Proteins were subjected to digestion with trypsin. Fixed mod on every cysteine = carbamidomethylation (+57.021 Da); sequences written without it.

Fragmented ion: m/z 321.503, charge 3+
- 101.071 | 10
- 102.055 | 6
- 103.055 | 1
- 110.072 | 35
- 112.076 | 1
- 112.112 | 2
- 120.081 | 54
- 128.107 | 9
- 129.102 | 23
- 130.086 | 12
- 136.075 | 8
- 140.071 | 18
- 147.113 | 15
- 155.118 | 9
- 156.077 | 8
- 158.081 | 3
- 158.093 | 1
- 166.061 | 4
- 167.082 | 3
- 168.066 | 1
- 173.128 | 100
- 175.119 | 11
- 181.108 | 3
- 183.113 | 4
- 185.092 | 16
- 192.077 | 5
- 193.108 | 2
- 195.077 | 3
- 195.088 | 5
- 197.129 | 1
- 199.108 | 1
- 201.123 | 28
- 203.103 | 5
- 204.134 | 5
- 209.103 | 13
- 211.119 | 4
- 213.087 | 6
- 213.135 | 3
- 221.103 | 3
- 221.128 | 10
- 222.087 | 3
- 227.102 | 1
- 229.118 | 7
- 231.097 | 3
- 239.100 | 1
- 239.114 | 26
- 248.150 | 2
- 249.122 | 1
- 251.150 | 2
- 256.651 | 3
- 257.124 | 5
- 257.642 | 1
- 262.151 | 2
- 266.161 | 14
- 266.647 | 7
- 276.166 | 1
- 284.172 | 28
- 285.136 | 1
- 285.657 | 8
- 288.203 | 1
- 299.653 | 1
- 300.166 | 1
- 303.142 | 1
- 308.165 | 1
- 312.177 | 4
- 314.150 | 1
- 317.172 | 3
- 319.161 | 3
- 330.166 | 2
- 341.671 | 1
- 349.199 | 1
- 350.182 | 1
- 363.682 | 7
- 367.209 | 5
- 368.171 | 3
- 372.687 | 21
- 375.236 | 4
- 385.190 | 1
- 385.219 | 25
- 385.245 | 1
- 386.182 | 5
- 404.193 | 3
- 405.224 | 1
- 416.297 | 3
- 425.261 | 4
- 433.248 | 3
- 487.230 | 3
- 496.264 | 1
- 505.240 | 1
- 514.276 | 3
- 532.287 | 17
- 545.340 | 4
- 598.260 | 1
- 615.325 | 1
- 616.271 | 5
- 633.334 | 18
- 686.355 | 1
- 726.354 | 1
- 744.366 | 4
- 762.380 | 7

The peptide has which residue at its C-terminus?
Lysine, K.

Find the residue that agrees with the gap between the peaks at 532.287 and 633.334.
The step is 101.047; threonine (T) has residue mass 101.048 and matches it.

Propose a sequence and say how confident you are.
  TVETFTHK, probability 0.99

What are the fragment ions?
a2	173.128
imm. F	120.081
imm. H	110.072
b2	201.123
y2	284.172
int TH	239.114
y3	385.219
y1-H2O	129.102
y6-H2O++	372.687
y5	633.334
y4	532.287
y1	147.113
y2-H2O	266.161
y1-NH3	130.086
int TF-CO	221.128
int VE	229.118
y4++	266.647
y6	762.380
imm. E	102.055
int ET-H2O	213.087
int FTH	386.182
int ET-CO	203.103
y3-H2O	367.209
int TH-CO	211.119
b2-H2O	183.113
y6-H2O	744.366
y5++	317.172
int TFTH	487.230
y4-H2O	514.276
int ET	231.097
int FTH-H2O	368.171
int TH-H2O	221.103
b3	330.166
y5-H2O	615.325
y4-H2O++	257.642
int TF	249.122
y5-H2O++	308.165